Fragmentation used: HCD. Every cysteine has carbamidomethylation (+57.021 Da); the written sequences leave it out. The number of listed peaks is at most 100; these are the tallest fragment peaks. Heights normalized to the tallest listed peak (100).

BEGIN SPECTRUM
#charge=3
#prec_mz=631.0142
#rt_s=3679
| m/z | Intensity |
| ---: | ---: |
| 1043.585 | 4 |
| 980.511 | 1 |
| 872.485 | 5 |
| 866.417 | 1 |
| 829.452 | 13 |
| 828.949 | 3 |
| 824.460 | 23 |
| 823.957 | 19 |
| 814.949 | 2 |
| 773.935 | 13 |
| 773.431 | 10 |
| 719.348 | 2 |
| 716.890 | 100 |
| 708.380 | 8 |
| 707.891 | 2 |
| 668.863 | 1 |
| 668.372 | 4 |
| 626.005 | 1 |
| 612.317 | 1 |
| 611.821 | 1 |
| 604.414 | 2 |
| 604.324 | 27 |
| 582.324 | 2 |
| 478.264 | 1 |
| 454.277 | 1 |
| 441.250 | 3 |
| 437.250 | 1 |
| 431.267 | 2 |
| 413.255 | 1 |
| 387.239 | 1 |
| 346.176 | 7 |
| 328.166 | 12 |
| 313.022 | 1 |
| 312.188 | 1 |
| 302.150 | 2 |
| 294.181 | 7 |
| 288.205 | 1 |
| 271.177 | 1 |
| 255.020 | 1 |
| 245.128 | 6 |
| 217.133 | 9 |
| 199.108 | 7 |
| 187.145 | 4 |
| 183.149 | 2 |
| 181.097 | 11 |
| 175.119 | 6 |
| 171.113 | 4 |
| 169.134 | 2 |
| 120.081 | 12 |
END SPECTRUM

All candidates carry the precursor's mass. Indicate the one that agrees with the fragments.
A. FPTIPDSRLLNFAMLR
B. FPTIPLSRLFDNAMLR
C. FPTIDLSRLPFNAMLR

FPTIPLSRLFDNAMLR, option B. Count of matched b and y ions: 9 for A, 13 for B and 10 for C.

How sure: 99%
Matched peaks: 120.081: immonium F | 171.113: internal PT-CO | 175.119: y1 | 181.097: internal PT-H2O | 199.108: internal PT | 217.133: a2 | 245.128: b2 | 271.177: y2-NH3 | 288.205: y2 | 328.166: b3-H2O | 346.176: b3 | 441.250: b4-H2O | 454.277: internal PLSR | 604.324: y5 | 611.821: y10++ | 612.317: y10++ iso1 | 668.372: y11++ | 707.891: y12-H2O++ | 708.380: y12-NH3++ | 716.890: y12++ | 719.348: y6 | 773.431: y13++ | 773.935: y13++ iso1 | 814.949: y14-H2O++ | 823.957: y14++ | 824.460: y14++ iso1 | 866.417: y7 | 872.485: y15++